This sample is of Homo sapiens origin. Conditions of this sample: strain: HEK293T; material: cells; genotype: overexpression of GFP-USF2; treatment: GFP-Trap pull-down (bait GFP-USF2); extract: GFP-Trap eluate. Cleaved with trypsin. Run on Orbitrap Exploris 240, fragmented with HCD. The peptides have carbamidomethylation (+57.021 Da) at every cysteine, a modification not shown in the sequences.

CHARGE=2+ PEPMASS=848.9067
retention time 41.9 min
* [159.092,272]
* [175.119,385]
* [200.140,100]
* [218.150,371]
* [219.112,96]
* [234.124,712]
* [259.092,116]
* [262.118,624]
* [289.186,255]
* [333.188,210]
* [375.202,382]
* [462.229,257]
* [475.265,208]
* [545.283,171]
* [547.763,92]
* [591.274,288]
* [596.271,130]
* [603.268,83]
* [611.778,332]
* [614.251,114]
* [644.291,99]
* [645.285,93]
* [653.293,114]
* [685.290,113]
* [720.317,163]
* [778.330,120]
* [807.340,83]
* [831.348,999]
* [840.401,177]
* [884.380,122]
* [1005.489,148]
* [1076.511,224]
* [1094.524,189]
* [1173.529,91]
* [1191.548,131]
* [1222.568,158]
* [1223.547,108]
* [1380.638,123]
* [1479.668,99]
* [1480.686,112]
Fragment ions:
| m/z | ion |
|---|---|
| 159.09 | imm(W) |
| 200.14 | y2-H2O |
| 218.15 | y2 |
| 234.12 | a2 |
| 262.12 | b2 |
| 289.19 | y3 |
| 375.20 | b3 |
| 475.27 | y4 |
| 547.76 | y10++ |
| 596.27 | y11-NH3++ |
| 614.25 | y5 |
| 653.29 | y12-NH3++ |
| 685.29 | y6 |
| 840.40 | precursor-NH3++ |
| 884.38 | y8 |
| 1076.51 | y10-H2O |
| 1094.52 | y10 |
| 1191.55 | y11-NH3 |
| 1479.67 | b13 |
Top hit: NFINNPLAQADWAAK, carrying an aluminium ion in place of three protons (+23.958 Da) at an undetermined site, probability 0.90
Source protein: Myosin-9 (MYH9, P35579)
Position in protein: 15-29
Organism: Homo sapiens